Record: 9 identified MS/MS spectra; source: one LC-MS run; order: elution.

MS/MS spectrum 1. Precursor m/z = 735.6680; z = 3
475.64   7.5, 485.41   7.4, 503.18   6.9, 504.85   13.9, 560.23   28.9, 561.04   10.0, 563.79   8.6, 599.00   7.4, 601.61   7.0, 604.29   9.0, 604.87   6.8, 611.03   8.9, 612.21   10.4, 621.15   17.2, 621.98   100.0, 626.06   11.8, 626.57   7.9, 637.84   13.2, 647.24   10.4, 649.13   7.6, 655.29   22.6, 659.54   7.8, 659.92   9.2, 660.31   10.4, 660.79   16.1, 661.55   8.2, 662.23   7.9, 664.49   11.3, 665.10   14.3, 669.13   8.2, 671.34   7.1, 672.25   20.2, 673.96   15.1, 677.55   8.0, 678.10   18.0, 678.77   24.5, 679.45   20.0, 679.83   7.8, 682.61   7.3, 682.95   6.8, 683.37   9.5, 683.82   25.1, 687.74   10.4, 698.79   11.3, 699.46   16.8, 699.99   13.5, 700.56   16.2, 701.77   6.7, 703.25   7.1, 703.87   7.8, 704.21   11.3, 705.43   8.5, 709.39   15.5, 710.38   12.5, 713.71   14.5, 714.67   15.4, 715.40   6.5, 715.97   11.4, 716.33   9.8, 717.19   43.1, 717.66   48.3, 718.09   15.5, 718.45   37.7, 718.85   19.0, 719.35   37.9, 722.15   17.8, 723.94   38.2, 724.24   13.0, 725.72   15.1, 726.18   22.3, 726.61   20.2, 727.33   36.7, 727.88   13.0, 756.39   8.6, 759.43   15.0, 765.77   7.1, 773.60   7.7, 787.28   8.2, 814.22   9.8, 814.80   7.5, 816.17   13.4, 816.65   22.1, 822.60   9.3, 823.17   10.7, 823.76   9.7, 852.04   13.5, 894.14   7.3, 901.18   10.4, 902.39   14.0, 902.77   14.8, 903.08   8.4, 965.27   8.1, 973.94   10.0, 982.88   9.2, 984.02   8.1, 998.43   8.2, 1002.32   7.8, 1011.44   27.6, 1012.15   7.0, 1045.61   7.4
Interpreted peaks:
- 715.40: y13++
- 816.65: y15++ +DS
- 852.04: y16++ +A
- 503.18: b5+
- 677.55: b13++
- 671.34: b7-H2O+
Top hit: LAGC[Carbamidomethyl]TADSSSSC[Carbamidomethyl]RPPSPAPMR
Est. probability: 0.90
Formula: C87H145N29O32S3
Observed mass: 2203.982 Da

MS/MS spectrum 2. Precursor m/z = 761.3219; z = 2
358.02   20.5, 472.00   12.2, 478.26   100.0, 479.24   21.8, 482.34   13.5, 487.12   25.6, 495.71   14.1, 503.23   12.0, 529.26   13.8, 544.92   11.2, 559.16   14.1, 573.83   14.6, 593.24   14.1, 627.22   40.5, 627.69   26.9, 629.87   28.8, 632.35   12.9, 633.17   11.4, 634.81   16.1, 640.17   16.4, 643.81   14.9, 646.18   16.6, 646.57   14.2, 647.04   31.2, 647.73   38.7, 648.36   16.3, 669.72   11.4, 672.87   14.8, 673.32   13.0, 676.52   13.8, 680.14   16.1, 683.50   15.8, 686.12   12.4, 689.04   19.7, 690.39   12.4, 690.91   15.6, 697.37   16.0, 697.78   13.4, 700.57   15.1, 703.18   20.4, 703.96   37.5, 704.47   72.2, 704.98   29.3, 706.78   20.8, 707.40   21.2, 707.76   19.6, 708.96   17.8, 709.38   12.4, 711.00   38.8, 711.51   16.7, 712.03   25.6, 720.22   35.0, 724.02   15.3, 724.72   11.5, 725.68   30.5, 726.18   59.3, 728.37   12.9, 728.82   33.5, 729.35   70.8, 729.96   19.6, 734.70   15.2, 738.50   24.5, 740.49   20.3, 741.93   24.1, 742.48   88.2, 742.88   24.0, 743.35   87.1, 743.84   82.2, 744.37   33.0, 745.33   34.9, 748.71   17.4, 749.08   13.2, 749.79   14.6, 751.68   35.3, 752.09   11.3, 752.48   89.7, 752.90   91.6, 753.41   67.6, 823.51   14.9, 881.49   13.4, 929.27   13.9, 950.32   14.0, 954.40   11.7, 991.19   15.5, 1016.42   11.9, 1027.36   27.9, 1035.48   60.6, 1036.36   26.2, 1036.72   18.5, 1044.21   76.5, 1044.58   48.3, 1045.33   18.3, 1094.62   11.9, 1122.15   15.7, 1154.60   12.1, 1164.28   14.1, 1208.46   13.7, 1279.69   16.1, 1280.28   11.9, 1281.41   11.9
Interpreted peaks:
- 478.26: y4+
- 593.24: y5+ +D
- 823.51: y7+ +DD
- 1035.48: y9+ +PD
- 1279.69: y11+ +DE
- 704.47: y12++ +K
- 358.02: b3+ +NKD
- 487.12: b4+ +E
- 929.27: b8+
- 1044.21: b9+ +D
- 1027.36: b9-NH3+
- 752.48: precursor-H2O++
- 479.24: y4+ iso1
- 1036.36: y9+ iso1
Top hit: NKDEPDDDDPFSK
Est. probability: 0.99
Formula: C63H92N16O28
Observed mass: 1520.629 Da

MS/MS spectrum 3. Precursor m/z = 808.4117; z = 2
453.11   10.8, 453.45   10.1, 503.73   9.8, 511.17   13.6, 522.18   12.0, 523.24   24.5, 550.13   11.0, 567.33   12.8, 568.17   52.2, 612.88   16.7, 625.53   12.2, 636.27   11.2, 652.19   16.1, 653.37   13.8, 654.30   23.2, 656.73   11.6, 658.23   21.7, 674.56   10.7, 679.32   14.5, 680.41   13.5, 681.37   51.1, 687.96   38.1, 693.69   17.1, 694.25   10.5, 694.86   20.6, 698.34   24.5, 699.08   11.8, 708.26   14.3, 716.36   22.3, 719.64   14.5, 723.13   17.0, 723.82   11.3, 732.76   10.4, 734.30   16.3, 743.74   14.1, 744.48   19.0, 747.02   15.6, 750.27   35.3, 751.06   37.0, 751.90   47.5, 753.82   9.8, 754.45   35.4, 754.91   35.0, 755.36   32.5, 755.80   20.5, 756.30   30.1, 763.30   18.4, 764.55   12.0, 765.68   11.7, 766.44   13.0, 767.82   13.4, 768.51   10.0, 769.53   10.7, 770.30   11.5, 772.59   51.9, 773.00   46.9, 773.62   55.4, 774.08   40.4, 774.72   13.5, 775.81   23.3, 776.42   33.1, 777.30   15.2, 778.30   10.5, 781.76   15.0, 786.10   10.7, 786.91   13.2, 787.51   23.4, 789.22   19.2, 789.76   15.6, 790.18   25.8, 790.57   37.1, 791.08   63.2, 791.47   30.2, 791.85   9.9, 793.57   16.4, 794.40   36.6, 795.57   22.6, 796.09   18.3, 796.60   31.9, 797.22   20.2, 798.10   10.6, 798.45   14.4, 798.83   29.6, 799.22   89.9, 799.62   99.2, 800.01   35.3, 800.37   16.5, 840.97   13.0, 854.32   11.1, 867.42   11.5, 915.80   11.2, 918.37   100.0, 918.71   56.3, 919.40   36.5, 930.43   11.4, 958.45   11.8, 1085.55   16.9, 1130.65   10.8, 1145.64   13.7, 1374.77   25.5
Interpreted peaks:
- 523.24: y5+
- 636.27: y6+ +L
- 750.27: y7+ +N
- 918.37: y9+ +PA
- 1145.64: y12+ +GGL
- 1374.77: y15+ +GGD
- 687.96: y15++
- 744.48: y16++ +I
- 698.34: b8+
- 453.11: b5-H2O+
- 511.17: b6-NH3+
- 567.33: b7-H2O+
- 568.17: b7-NH3+
- 799.62: precursor-H2O++
Top hit: QIGGDGGLPANLAGM[Oxidation]TK
Est. probability: 0.99
Formula: C67H114N20O24S
Observed mass: 1614.809 Da

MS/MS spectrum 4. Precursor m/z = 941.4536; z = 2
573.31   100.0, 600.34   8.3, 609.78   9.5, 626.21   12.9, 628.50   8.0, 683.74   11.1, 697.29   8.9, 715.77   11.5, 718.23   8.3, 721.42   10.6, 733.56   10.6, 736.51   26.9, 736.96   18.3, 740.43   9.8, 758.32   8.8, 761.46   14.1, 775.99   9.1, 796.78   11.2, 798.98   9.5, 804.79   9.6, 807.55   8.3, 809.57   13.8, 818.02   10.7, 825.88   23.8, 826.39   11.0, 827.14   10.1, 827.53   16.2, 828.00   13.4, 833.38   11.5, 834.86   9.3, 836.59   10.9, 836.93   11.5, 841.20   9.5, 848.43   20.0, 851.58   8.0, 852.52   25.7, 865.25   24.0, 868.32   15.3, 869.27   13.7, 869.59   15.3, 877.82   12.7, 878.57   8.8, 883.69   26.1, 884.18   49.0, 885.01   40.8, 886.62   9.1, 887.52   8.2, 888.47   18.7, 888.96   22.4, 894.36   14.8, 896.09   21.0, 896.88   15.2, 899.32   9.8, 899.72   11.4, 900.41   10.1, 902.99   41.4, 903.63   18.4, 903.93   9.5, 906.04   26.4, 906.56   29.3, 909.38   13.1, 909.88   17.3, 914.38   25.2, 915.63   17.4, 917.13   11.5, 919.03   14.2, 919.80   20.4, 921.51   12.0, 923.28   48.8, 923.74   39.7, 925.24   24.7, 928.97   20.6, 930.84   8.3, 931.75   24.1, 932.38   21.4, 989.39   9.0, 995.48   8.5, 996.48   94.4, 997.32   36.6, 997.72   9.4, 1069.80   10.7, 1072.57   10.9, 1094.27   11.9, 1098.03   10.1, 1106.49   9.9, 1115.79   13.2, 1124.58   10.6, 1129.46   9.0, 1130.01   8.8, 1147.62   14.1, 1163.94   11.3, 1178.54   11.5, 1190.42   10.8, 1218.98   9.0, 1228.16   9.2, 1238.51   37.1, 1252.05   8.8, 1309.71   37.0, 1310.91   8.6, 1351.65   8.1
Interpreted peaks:
- 573.31: y5+
- 736.51: y6+ +Y
- 899.32: y7+ +Y
- 996.48: y8+ +P
- 1124.58: y9+ +Q
- 1238.51: y10+ +N
- 1351.65: y11+ +L
- 758.32: b7+
- 1309.71: b11+
- 740.43: b7-H2O+
- 932.38: precursor-H2O++
- 997.32: y8+ iso1
Top hit: ESLSNLNQPYYPTEAR
Est. probability: 0.99
Formula: C82H124N22O29
Observed mass: 1880.893 Da

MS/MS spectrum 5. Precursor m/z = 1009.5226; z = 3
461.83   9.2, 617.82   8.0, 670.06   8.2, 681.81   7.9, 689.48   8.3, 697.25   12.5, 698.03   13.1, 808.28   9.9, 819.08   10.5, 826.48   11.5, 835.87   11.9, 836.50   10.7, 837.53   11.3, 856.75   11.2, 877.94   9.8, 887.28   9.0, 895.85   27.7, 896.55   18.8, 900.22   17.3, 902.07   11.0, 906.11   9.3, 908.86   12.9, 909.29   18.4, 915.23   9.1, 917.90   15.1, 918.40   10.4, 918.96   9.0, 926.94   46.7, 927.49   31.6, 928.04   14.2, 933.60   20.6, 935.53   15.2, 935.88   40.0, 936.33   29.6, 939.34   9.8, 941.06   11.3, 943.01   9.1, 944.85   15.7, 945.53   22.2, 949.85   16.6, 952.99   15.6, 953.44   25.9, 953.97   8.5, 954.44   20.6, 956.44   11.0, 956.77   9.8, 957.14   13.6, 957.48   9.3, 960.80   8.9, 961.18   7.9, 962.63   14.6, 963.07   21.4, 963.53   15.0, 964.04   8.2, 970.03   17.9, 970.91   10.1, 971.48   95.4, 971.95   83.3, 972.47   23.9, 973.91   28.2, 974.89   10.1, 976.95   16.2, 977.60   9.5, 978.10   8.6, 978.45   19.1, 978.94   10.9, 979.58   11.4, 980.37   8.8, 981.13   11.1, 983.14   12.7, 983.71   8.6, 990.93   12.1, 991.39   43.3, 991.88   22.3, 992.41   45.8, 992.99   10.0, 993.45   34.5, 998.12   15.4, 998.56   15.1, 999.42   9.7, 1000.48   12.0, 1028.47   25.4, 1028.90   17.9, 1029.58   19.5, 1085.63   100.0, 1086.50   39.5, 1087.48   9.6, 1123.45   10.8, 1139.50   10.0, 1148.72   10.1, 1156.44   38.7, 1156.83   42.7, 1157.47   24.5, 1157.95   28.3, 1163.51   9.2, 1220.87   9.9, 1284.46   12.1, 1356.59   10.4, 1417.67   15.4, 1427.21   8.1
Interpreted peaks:
- 689.48: y6+
- 1028.47: y9+ +PEI
- 1085.63: y10+ +G
- 1156.83: y11+ +A
- 1356.59: y13+ +TV
- 835.87: b18++
- 935.88: b20++ +TV
- 971.48: b21++ +A
- 926.94: b20-H2O++
- 1086.50: y10+ iso1
Top hit: QHPTGSASTTGISSVTTGTVAGPEITQSVVR
Est. probability: 0.90
Formula: C126H212N38O48
Observed mass: 3025.546 Da

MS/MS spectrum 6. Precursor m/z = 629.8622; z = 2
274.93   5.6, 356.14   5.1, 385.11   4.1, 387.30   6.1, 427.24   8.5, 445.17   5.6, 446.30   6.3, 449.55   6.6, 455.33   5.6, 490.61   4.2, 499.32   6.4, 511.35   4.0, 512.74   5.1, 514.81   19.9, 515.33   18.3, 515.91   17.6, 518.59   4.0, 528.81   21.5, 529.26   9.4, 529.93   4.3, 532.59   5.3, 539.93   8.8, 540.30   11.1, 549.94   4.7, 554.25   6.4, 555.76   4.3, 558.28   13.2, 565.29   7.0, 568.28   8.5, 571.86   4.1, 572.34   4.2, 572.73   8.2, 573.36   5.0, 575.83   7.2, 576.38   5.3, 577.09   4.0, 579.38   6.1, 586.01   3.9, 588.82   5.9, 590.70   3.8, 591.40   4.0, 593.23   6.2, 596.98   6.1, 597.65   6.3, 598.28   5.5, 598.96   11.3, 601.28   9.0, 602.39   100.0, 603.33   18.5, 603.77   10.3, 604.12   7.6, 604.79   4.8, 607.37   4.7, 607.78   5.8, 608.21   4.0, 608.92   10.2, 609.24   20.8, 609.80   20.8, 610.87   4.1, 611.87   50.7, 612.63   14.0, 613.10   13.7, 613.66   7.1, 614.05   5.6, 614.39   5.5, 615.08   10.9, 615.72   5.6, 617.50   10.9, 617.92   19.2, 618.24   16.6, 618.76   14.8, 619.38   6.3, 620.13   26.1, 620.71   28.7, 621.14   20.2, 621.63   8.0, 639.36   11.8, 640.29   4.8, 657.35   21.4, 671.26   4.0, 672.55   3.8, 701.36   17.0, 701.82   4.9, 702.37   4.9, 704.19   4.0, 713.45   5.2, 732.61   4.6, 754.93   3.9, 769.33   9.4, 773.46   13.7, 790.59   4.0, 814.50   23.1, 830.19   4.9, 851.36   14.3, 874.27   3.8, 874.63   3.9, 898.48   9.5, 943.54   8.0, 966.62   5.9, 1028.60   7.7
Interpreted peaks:
- 602.39: y5+
- 701.36: y6+ +V
- 814.50: y7+ +L
- 943.54: y8+ +E
- 528.81: y9++ +L
- 445.17: b4+
- 558.28: b5+ +L
- 657.35: b6+ +V
- 966.62: b9+ +PLV
- 427.24: b4-H2O+
- 540.30: b5-H2O+
- 639.36: b6-H2O+
- 620.71: precursor-H2O++
- 603.33: y5+ iso1
- 640.29: b6-H2O+ iso1
Top hit: TTLELVPLVHH
Est. probability: 0.99
Formula: C58H95N15O16
Observed mass: 1257.710 Da

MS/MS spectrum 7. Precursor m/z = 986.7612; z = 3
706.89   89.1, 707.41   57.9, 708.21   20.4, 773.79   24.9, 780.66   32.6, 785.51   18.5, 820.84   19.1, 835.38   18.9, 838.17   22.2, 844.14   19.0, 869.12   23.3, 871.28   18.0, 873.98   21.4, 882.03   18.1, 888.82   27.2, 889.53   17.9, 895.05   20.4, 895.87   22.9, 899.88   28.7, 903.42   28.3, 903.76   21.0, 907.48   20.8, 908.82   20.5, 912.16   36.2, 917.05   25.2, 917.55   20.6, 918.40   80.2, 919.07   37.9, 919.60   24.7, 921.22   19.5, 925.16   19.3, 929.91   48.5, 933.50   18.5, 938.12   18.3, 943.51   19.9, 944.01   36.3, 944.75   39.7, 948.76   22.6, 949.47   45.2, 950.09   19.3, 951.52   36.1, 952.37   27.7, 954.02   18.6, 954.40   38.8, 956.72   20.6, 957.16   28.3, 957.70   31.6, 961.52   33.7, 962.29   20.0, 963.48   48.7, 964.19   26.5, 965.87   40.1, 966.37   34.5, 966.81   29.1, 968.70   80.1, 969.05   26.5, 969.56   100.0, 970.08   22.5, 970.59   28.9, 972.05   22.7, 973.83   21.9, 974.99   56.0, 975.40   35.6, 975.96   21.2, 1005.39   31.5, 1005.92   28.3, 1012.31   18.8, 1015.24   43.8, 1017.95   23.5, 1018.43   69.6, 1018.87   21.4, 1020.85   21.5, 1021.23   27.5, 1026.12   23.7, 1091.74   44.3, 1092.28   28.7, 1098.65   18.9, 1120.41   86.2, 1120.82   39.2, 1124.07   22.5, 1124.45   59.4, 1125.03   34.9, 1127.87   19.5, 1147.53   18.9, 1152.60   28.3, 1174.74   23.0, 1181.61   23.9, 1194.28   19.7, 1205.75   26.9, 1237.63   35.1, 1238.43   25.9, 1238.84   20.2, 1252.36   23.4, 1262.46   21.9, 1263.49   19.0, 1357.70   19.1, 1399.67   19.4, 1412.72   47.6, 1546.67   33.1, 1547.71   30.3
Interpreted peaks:
- 918.40: y8+
- 1005.39: y9+ +S
- 1152.60: y10+ +F
- 1412.72: y12+ +PY
- 706.89: y12++
- 780.66: y13++ +F
- 1124.45: y19++
- 1181.61: y20++ +D
- 963.48: b8+
- 1399.67: b12+
- 1546.67: b13+ +F
- 773.79: b13++
- 1021.23: b17++
- 1547.71: b13+ iso1
Top hit: FSQAYDNHGSYEFPYFSPAMDETVR
Est. probability: 0.90
Formula: C134H180N32O43S
Observed mass: 2957.262 Da

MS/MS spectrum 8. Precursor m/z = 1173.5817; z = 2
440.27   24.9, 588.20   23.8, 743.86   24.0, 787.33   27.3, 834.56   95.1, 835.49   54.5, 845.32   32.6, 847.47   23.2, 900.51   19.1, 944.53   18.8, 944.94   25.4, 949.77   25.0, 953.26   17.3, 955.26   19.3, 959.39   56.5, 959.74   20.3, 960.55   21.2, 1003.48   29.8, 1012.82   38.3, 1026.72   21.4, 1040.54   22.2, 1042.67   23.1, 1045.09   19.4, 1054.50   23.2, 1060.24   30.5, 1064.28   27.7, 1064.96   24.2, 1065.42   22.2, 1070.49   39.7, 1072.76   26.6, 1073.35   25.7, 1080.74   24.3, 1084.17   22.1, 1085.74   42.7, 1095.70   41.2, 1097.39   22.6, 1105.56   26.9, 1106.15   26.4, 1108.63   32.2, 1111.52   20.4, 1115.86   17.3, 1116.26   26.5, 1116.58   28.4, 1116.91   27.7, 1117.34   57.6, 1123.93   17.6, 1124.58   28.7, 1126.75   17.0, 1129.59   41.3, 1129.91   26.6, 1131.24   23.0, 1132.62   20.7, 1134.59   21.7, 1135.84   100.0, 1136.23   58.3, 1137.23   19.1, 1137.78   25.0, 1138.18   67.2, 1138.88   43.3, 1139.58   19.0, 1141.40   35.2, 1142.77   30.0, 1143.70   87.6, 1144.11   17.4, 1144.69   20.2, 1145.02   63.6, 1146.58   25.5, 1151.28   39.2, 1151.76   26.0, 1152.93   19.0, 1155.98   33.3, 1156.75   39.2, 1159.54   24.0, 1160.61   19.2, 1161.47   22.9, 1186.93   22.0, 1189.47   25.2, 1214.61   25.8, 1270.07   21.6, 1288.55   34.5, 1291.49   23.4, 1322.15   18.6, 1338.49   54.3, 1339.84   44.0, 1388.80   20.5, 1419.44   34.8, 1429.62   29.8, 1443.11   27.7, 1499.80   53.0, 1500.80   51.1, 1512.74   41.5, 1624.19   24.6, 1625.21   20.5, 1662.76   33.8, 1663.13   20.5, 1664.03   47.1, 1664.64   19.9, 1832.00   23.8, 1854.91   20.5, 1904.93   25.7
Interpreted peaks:
- 834.56: y7+
- 949.77: y8+ +D
- 1339.84: y11+ +YNL
- 1499.80: y12+ +C[Carbamidomethyl]
- 1662.76: y13+ +Y
- 1904.93: y15+ +EL
- 953.26: y15++
- 1117.34: y18++ +SQL
- 847.47: b7+
- 1512.74: b12+
- 1854.91: b15+ +KTI
- 835.49: y7+ iso1
- 1500.80: y12+ iso1
Top hit: LSQLELYC[Carbamidomethyl]YNLDKTIGEMR
Est. probability: 0.99
Formula: C102H164N26O33S2
Observed mass: 2345.149 Da

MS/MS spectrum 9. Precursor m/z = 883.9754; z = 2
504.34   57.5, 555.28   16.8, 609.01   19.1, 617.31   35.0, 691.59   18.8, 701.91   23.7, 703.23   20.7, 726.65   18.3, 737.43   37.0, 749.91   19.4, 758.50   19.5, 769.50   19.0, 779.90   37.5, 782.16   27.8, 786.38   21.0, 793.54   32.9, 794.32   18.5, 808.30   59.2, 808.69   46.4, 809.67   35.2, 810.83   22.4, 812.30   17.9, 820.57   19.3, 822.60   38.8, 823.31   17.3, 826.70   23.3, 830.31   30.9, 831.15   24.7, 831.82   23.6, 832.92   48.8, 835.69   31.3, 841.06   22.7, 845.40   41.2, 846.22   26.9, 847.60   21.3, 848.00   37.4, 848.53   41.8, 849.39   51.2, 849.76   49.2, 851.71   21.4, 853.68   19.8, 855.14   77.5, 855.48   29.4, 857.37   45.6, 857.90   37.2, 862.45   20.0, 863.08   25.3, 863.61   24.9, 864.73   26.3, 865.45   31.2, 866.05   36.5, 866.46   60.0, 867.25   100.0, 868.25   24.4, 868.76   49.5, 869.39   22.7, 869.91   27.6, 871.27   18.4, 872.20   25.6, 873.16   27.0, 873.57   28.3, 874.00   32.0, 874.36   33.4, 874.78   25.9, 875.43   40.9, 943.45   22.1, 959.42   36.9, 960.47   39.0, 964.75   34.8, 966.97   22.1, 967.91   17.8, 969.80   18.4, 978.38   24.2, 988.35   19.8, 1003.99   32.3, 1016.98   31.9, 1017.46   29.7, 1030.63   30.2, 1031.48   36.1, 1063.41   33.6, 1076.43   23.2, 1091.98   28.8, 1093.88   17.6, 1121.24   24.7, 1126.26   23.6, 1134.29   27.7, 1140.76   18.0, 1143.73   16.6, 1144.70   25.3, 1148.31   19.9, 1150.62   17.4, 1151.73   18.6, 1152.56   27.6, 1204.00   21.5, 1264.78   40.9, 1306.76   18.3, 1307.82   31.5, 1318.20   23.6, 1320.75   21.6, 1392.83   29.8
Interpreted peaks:
- 504.34: y4+
- 617.31: y5+ +L
- 845.40: y7+ +DI
- 959.42: y8+ +N
- 1030.63: y9+ +A
- 1143.73: y10+ +L
- 1306.76: y11+ +Y
- 737.43: b6+
- 808.30: b7+ +A
- 1150.62: b10+ +NDI
- 846.22: y7+ iso1
Top hit: LAYLYLANDILQNSR
Est. probability: 0.90
Formula: C80H127N21O24
Observed mass: 1765.936 Da

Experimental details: The sample is from Arabidopsis thaliana. The study searches for proteins interacting with ARGONAUTE 1 (AGO1) in Arabidopsis seedlings grown under copper deficiency or copper sufficiency. Twin-Strep-tagged AGO1 complexes from independent transgenic lines were affinity purified and identified by tandem MS, with a TST-GFP line as a control for nonspecific binding. Seedlings grown 12 days on Cu-sufficient or Cu-deficient plates; TST-AGO1 complexes purified on Strep-Tactin XT; short SDS-PAGE, in-gel trypsin digestion, C18 desalting; nanoLC C18 60 min gradient, Orbitrap Fusion positive DDA Top50 with CID ion-trap MS/MS. Conditions of this sample: strain: Col-0; material: seedlings; time: 12 days growth; extract: Strep-Tactin affinity purification of TST-AGO1 complexes. The protease here was trypsin. Mass spectrometer: Orbitrap Fusion. Fragmentation method: CID. Fragment masses are of low resolution, good to about 0.5 m/z.